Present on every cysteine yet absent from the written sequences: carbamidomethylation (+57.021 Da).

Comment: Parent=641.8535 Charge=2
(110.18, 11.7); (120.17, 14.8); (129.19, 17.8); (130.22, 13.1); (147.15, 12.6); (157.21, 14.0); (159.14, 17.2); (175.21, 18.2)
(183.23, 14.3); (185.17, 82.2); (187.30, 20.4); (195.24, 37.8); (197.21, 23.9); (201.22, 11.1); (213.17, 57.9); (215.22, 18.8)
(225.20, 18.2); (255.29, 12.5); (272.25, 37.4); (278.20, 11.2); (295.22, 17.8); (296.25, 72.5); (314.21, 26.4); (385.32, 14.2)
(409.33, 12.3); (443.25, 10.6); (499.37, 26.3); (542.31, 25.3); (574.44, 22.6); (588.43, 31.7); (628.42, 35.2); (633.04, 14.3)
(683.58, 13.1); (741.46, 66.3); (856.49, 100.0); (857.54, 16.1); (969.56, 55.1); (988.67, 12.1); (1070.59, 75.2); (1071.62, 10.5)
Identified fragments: 175.21: y_1 +R | 272.25: y_2 +P | 385.32: y_3 +L | 499.37: y_4 +N | 628.42: y_5 +E | 741.46: y_6 +L | 856.49: y_7 +D | 969.56: y_8 +L | 1070.59: y_9 +T | 213.17: b_2 +(+26)-VS | 314.21: b_3 +T | 542.31: b_5 +LD | 157.21: y_1-H2O | 195.24: b_2-H2O | 296.25: b_3-H2O | 409.33: b_4-H2O | 185.17: a_2 | 633.04: p-H2O++ | 857.54: y_7 isotope | 1071.62: y_9 isotope
First choice: (+26)-VSTLDLENLPR
Certainty: 85%
Could also be: something unlisted [15%]
Modifications: an acetaldehyde adduct on the N-terminus
Calculated mass: 1281.6929 Da
Precursor error: -0.3 ppm
Intensity explained: 71%
Observed mass: 1281.692 Da
Order not shown by the fragments: V1-S2

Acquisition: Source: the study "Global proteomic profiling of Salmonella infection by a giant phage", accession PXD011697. Experimental condition: organism: Salmonella enterica serovar Typhimurium; material: cells; medium: M9CA medium with glucose. For digestion, trypsin was used. Instrument used: Orbitrap Fusion Lumos. Fragments were measured at unit resolution, so match them within 0.5 m/z.